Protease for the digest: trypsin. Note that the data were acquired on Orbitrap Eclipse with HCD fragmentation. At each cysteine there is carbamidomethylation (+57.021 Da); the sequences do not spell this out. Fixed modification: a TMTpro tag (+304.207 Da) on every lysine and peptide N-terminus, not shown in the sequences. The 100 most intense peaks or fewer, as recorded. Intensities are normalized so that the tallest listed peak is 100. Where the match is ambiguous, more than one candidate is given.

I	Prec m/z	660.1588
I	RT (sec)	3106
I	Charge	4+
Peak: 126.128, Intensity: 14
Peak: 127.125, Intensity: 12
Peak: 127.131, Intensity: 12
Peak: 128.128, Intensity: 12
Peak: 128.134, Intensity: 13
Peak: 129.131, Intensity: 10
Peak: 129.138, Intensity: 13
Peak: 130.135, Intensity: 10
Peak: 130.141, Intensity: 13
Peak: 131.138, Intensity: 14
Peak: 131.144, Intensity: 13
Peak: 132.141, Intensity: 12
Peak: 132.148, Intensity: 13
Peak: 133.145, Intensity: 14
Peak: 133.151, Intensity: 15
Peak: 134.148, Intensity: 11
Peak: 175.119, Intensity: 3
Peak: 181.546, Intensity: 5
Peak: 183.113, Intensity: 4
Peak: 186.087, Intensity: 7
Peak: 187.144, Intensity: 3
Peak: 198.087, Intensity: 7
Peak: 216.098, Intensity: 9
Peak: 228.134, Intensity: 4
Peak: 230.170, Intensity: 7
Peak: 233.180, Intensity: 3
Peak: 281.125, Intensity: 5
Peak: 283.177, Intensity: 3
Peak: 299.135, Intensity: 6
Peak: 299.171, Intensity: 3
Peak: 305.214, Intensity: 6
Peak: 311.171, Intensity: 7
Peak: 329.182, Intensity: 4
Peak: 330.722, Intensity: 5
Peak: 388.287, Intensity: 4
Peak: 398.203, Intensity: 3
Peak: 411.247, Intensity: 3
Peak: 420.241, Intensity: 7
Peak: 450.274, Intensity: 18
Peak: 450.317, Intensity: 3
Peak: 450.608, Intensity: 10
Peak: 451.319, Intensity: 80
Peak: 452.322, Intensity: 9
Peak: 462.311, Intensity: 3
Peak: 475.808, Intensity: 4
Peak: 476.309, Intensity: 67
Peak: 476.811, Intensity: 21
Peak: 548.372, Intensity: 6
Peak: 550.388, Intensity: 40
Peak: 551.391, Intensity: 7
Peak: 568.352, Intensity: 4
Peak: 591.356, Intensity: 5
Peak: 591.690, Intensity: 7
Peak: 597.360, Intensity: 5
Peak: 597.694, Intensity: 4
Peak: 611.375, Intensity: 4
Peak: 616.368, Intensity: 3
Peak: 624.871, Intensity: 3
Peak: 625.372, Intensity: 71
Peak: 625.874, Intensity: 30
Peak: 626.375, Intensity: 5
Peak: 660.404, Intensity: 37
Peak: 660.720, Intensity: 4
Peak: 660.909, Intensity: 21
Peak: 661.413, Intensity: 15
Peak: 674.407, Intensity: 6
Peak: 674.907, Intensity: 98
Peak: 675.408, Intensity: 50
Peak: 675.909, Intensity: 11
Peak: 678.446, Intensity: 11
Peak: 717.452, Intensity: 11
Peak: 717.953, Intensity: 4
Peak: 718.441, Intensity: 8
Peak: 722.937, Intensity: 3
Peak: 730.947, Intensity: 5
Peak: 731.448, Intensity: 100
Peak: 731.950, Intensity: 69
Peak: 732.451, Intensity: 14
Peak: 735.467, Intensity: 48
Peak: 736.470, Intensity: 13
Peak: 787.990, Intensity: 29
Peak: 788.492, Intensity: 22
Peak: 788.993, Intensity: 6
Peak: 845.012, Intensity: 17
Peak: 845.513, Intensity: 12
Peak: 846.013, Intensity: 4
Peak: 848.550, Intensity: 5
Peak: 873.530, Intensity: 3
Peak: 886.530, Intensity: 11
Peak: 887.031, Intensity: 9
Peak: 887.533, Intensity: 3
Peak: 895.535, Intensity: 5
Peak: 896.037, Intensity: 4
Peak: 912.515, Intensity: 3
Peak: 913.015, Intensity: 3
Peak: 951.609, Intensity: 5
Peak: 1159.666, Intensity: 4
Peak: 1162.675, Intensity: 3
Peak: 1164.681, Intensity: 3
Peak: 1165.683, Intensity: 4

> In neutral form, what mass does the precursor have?
(m/z − 1.00728) × 4 = 2636.606 Da.

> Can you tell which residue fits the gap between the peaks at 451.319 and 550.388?
The two peaks differ by 99.069; this matches valine (V), residue mass 99.068.

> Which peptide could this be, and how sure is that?
DVKPSNVLINTLGQVK (99%)

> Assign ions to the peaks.
731.448 [b8++], 674.907 [b7++], 451.319 [y1], 625.372 [b6++], 731.950 [b8++ isotope], 476.309 [b3++], 675.408 [b7++ isotope], 735.467 [y4], 550.388 [y2], 625.874 [b6++ isotope], 787.990 [b9++], 788.492 [b9++ isotope], 476.811 [b3++ isotope], 845.012 [b10++], 133.151 [tag reporter], 133.145 [tag reporter], 126.128 [tag reporter], 131.138 [tag reporter], 732.451 [b8++ 2nd isotope], 131.144 [tag reporter], 130.141 [tag reporter], 736.470 [y4 isotope], 132.148 [tag reporter], 129.138 [tag reporter], 128.134 [tag reporter], 132.141 [tag reporter], 127.125 [tag reporter], 845.513 [b10++ isotope], 128.128 [tag reporter], 127.131 [tag reporter], 678.446 [y3], 886.530 [b11-H2O++], 134.148 [tag reporter], 675.909 [b7++ 2nd isotope], 717.452 [y4-H2O], 130.135 [tag reporter], 129.131 [tag reporter], 452.322 [y1 isotope], 887.031 [b11-H2O++ isotope], 216.098 [internal-NT], 718.441 [y4-NH3], 311.171 [internal-INT-H2O], 551.391 [y2 isotope], 198.087 [internal-NT-H2O], 420.241 [b1], 186.087 [internal-GQ], 299.135 [internal-PSN], 305.214 [cleaved tag], 788.993 [b9++ 2nd isotope], 281.125 [internal-PSN-H2O], 848.550 [y5], 626.375 [b6++ 2nd isotope], 895.535 [b11++], 951.609 [b3], 568.352 [b5++], 896.037 [b11++ isotope], 228.134 [internal-IN], 846.013 [b10++ 2nd isotope], 329.182 [internal-INT], 398.203 [internal-PSNV], 616.368 [b6-H2O++], 887.533 [b11-H2O++ 2nd isotope], 722.937 [b8-NH3++], 299.171 [internal-LGQ]

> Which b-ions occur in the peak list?
b1, b3, b5, b6, b7, b8, b9, b10 and b11.

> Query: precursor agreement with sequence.
Referenced to the computed m/z of 660.1584, the error is +0.5 ppm.

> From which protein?
Dual specificity mitogen-activated protein kinase kinase 6 (Map2k6, P70236), residues 179 to 194; number of other genes with the same peptide: 1.